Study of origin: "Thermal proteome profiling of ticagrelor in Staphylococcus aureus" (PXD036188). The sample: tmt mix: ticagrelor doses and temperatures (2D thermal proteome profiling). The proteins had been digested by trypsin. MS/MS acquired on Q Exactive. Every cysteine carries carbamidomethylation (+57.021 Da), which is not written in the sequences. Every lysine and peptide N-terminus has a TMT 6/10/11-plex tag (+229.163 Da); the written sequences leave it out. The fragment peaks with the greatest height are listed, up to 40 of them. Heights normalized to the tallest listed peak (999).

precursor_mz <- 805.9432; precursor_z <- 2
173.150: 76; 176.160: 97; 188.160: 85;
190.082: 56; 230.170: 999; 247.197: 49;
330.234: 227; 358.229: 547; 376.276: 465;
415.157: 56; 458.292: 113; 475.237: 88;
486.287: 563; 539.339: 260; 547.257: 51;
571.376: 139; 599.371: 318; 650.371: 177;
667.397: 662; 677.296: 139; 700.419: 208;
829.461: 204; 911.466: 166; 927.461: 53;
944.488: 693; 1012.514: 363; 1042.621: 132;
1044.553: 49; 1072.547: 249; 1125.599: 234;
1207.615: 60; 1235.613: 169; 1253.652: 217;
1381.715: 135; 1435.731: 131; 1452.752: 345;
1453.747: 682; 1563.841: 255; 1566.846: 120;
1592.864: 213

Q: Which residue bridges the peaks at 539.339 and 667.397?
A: The gap equals 128.058 and corresponds to glutamine (Q), which has a residue mass of 128.059.

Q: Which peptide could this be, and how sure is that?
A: {"QQLTEDQYK": 0.99}

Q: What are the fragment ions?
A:
376.276 → y1 +K
539.339 → y2 +Y
667.397 → y3 +Q
911.466 → y5 +ED
1012.514 → y6 +T
1125.599 → y7 +L
1253.652 → y8 +Q
358.229 → b1 +Q
486.287 → b2 +Q
599.371 → b3 +L
700.419 → b4 +T
829.461 → b5 +E
944.488 → b6 +D
1072.547 → b7 +Q
1235.613 → b8 +Y
650.371 → y3-NH3
927.461 → b6-NH3
330.234 → a1
458.292 → a2
571.376 → a3
1044.553 → a7
1207.615 → a8
230.170 → tag ion